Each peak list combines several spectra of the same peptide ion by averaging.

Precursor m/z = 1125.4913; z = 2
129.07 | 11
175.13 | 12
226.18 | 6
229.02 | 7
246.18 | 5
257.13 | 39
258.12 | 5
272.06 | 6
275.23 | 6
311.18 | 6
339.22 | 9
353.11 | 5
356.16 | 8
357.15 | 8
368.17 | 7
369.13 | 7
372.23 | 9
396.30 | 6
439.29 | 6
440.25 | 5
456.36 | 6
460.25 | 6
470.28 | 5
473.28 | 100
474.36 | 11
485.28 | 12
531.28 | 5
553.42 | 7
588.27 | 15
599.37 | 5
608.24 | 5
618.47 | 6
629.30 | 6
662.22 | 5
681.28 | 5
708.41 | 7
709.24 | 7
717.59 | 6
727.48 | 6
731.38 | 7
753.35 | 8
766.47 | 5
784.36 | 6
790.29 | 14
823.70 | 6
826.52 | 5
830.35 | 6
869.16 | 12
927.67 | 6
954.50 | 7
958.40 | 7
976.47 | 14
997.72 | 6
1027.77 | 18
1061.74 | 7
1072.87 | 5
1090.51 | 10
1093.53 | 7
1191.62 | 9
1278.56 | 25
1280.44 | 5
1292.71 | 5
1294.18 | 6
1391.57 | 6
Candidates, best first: {"GAQVEGTTDISTNGESDDPSNR": "99%"}
Modifications: none | Elemental formula: C87H140N28O42 | Calculated monoisotopic mass: 2248.9680 Da | Intensity explained: 52% | Bonds covered: 13 of 21 | Stretches of unproven order: G1-A2, G6-D9, G14-E15, S16-D17, P19-N21
Ions assigned: y1 = 175.13, y4 = 473.28, y5 = 588.27, y7 = 790.29, y9 = 976.47, y10 = 1090.51, y11 = 1191.62, y12 = 1278.56, y13 = 1391.57, b2 = 129.07, b3 = 257.13, b4 = 356.16, b5 = 485.28, y2-NH3 = 272.06, y9-H2O = 958.40, b4-NH3 = 339.22, b8-NH3 = 727.48, b10-H2O = 954.50, y4 iso1 = 474.36

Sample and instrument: The sample derives from Zea mays. Ions fragmented via HCD. Expect fragment mass errors of up to 0.5 m/z.